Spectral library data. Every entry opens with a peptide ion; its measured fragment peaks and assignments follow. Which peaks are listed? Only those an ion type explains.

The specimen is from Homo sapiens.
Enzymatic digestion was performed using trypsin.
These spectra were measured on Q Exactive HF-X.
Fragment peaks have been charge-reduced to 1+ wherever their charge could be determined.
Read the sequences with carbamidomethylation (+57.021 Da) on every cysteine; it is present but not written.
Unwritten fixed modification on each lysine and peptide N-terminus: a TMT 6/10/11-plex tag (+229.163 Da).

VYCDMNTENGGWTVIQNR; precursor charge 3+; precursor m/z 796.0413
102.055/0.054 [Imm-E]
104.053/0.141 [Imm-M]
158.092/0.040 [y1-NH3+]
159.092/0.405 [Imm-W]
172.072/0.070 [internal-NG]
175.119/0.181 [y1+]
198.087/0.086 [internal-NT-H2O]
201.123/0.037 [internal-TV]
216.098/0.061 [internal-NT]
230.170/0.359 [cleaved tag]
242.150/0.046 [internal-IQ]
272.135/0.112 [y2-NH3+]
289.162/0.119 [y2+]
301.243/0.080 [a1+]
329.238/0.249 [b1+]
400.194/0.089 [y3-NH3+]
417.220/0.267 [y3+]
492.302/0.203 [b2+]
513.278/0.044 [y4-NH3+]
530.304/0.375 [y4+]
624.340/0.056 [a3+]
629.373/0.264 [y5+]
652.334/0.134 [b3+]
730.421/0.522 [y6+]
767.360/1.000 [b4+]
870.406/0.047 [a5+]
898.400/0.304 [b5+]
916.499/0.057 [y7+]
973.521/0.060 [y8+]
984.446/0.046 [a6+]
1012.442/0.280 [b6+]
1030.542/0.225 [y9+]
1095.479/0.211 [b7-H2O+]
1113.490/0.123 [b7+]
1127.562/0.059 [y10-NH3+]
1144.585/0.252 [y10+]
1256.605/0.038 [y11-NH3+]
1273.628/0.059 [y11+]
Conf.: near certain, 99%

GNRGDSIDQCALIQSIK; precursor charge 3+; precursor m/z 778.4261
101.071/0.039 [Imm-Q]
133.043/0.039 [Imm-C(cam)]
230.170/0.334 [cleaved tag]
232.075/0.024 [internal-CA]
242.150/0.023 [internal-IQ]
345.159/0.026 [internal-CAL]
376.276/0.429 [y1+]
489.360/0.154 [y2+]
576.392/0.424 [y3+]
686.441/0.092 [y4-H2O+]
687.423/0.132 [y4-NH3+]
704.451/0.390 [y4+]
712.359/0.030 [b5-NH3+]
729.384/0.273 [b5+]
799.389/0.027 [b6-NH3+]
816.416/0.042 [b6+]
817.535/0.247 [y5+]
901.506/0.040 [a7+]
929.501/0.050 [b7+]
930.619/0.095 [y6+]
1001.657/0.039 [y7+]
1026.515/0.027 [b8-H2O+]
1027.499/0.034 [b8-NH3+]
1044.527/1.000 [b8+]
1144.591/0.037 [a9+]
1161.685/0.024 [y8+]
1172.587/0.169 [b9+]
1289.744/0.030 [y9+]
1304.622/0.400 [a10+]
1315.592/0.041 [b10-NH3+]
1332.617/0.534 [b10+]
1375.658/0.258 [a11+]
1386.629/0.029 [b11-NH3+]
1403.654/0.771 [b11+]
1488.744/0.190 [a12+]
1516.738/0.507 [b12+]
1601.823/0.035 [a13+]
1629.821/0.151 [b13+]
1757.881/0.076 [b14+]
1826.903/0.032 [b15-H2O+]
2333.267/0.278 [parent+]
Conf.: near certain, 99%

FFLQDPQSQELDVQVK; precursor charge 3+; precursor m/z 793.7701
101.071/0.108 [Imm-Q]
120.081/0.153 [Imm-F]
185.092/0.062 [internal-DP-CO]
213.087/0.054 [internal-DP]
216.098/0.112 [internal-QS]
226.119/0.209 [internal-PQ]
228.134/0.036 [internal-VQ]
229.119/0.034 [internal-LD]
230.114/0.036 [internal-QE-CO]
230.170/0.372 [cleaved tag]
244.093/0.036 [internal-QD]
258.109/0.051 [internal-QE]
295.140/0.062 [internal-PQS-H2O]
313.151/0.051 [internal-PQS]
341.146/0.040 [internal-QDP]
345.141/0.074 [internal-SQE]
376.276/0.635 [y1+]
377.239/0.120 [b1+]
475.344/0.351 [y2+]
496.313/0.039 [a2+]
524.307/0.231 [b2+]
570.252/0.034 [internal-PQSQE]
585.392/0.059 [y3-H2O+]
586.376/0.081 [y3-NH3+]
603.404/0.299 [y3+]
637.392/0.209 [b3+]
702.472/0.157 [y4+]
765.450/0.259 [b4+]
817.499/0.208 [y5+]
863.452/0.034 [b5-NH3+]
880.478/1.000 [b5+]
930.583/0.103 [y6+]
977.530/0.032 [b6+]
1059.628/0.039 [y7+]
1077.591/0.034 [a7+]
1105.589/0.172 [b7+]
1174.612/0.033 [b8-H2O+]
1192.622/0.050 [b8+]
1449.722/0.040 [b10+]
Conf.: near certain, 99%